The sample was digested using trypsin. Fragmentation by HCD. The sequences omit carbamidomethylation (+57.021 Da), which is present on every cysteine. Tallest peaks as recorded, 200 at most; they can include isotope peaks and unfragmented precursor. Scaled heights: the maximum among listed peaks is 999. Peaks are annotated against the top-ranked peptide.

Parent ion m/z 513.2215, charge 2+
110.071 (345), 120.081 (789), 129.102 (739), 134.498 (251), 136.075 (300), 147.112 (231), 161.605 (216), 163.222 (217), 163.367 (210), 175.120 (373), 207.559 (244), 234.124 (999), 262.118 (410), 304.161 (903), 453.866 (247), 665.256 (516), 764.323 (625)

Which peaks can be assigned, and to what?
y1 = 175.120, y2 = 304.161, y5 = 665.256, y6 = 764.323, b2 = 262.118, a2 = 234.124, immonium F = 120.081

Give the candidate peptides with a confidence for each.
NFVMDDER - 98%

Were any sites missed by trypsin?
No, none.